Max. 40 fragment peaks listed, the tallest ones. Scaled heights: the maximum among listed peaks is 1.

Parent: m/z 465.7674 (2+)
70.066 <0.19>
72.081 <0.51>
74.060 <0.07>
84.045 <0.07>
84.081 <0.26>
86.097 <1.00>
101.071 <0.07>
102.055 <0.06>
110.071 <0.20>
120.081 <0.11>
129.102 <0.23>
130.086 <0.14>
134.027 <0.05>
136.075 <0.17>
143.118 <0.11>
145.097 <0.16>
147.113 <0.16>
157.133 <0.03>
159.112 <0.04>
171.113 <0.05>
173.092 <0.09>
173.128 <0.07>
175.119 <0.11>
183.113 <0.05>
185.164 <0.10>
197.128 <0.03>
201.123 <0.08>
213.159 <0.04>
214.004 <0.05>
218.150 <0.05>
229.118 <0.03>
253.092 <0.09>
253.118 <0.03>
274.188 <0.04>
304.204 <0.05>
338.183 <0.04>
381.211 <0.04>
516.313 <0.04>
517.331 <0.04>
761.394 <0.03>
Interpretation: TAELLEVR (98%)
Elemental formula: C40H71N11O14
Precursor error: +2.2 ppm
Explained intensity: 47%
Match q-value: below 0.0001
Order not fixed by the main ion series: T1-A2, E3-L4, L5-E6
Peak annotations:
| m/z | ion |
|---|---|
| 72.081 | Imm-V |
| 74.060 | a1 |
| 84.045 | Imm-E-H2O |
| 86.097 | Imm-L/I |
| 102.055 | Imm-E |
| 145.097 | a2 |
| 173.092 | b2 |
| 175.119 | y1 |
| 201.123 | int EV-CO |
| 229.118 | int EV |
| 274.188 | y2 |
| 516.313 | y4 |

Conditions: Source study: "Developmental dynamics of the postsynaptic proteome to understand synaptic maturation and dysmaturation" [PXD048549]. Species listed for the study: Callithrix jacchus and Mus musculus. Sample conditions: health: normal; time: adult; extract: postsynaptic density fraction. Enzymatic digestion was performed using trypsin. Recorded with HCD fragmentation (instrument: Q Exactive HF-X).